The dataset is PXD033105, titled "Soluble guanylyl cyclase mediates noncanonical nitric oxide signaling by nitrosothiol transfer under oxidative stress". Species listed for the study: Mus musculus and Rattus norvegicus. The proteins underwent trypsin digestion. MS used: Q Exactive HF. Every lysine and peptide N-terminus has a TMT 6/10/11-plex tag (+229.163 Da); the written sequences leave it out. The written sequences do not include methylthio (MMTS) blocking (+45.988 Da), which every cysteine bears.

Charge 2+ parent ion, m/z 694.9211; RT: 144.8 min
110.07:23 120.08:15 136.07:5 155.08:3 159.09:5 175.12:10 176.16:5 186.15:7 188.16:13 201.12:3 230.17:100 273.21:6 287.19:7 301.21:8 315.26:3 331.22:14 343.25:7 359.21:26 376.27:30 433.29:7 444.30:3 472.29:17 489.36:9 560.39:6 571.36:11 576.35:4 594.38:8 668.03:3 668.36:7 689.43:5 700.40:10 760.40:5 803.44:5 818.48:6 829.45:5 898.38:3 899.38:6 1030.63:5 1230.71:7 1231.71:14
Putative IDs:
1) ELVEEALK - almost certain, 99%
Elemental formula: C57[13C]8H111N11[15N]2O19 | Theoretical neutral mass: 1387.8328 Da | Precursor mass error: -3.7 ppm | Explained intensity: 57% | Cleavages seen: 7 of 7 | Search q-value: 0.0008 | Taxon: Rattus norvegicus | Measured neutral mass: 1387.828 Da
Explained peaks:
230.17	cleaved tag
331.22	a1
359.21	b1
376.27	y1
444.30	a2
472.29	b2
489.36	y2
560.39	y3
571.36	b3
689.43	y4
700.40	b4
818.48	y5
829.45	b5
1030.63	y7